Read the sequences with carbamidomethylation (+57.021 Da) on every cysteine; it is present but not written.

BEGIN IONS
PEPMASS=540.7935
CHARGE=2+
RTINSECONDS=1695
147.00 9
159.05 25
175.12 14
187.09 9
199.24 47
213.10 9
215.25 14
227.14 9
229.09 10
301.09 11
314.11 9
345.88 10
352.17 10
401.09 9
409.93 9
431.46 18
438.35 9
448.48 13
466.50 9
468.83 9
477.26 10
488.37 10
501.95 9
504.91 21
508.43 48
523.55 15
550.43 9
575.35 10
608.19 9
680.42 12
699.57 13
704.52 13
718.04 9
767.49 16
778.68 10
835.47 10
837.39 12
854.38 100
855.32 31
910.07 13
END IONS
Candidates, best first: {"IISSGDPVHR": "99%"}
Mods: none
Chemical formula: C46H77N15O15
Mass error: +0.1 ppm
Backbone bonds with an ion: 5 of 9
Measured neutral mass: 1079.572 Da
Order taken from the database: G5-D6, P7-H9
Matched peaks: y8 at 854.38, y4 at 508.43, a2 at 199.24, y8 isotope at 855.32, y7 at 767.49, y1 at 175.12, y6 at 680.42, y8-NH3 at 837.39, b2 at 227.14, b3 at 314.11, b4 at 401.09

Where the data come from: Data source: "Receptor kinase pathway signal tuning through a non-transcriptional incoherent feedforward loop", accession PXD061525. The analysed material came from Arabidopsis thaliana. Sample conditions: treatment: CLE45 peptide; material: roots; dose: 20 nM; time: 3 h treatment; extract: anti-GFP immunoprecipitate, gel lane 15-250 kDa. Digestion of the proteins employed trypsin. MS/MS acquired on Orbitrap Fusion. The fragment scans are low resolution (about ±0.5 m/z).